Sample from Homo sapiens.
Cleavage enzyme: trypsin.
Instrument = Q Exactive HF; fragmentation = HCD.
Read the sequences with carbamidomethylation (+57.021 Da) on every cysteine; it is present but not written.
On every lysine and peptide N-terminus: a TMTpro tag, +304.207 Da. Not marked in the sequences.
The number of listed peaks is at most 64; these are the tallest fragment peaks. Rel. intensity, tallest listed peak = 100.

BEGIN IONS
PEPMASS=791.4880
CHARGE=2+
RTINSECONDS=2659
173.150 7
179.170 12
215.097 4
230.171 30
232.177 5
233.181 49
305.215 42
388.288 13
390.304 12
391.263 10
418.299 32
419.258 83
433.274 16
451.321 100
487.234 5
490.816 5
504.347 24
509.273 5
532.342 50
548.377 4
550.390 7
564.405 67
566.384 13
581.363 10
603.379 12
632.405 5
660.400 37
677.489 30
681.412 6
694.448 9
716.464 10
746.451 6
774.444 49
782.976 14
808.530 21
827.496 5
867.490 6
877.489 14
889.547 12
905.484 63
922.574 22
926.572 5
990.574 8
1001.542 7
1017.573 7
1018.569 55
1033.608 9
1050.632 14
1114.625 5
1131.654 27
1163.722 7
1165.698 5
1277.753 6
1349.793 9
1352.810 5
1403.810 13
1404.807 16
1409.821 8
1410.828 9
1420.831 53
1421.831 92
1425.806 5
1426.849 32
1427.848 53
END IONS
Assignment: NIQNMILK
Match probability: 99%
Lower-ranked matches: none
Share of listed intensity explained: 56%
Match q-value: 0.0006
From protein: Nuclear prelamin A recognition factor (NARF, Q9UHQ1)
Order not fixed by the main ion series: none
Matched peaks: {"y1": 451.321, "y2": 564.405, "y3": 677.489, "y4": 808.530, "y5": 922.574, "y6": 1050.632, "y7": 1163.722, "b1": 419.258, "b2": 532.342, "b3": 660.400, "b4": 774.444, "b5": 905.484, "b6": 1018.569, "b7": 1131.654, "y6-17": 1033.608, "b6-17": 1001.542, "b7-17": 1114.625, "a1": 391.263, "a2": 504.347, "a3": 632.405, "a4": 746.451, "a5": 877.489, "a6": 990.574, "precursor-17^2+": 782.976, "IQNM internal": 487.234, "intact tag": 305.215}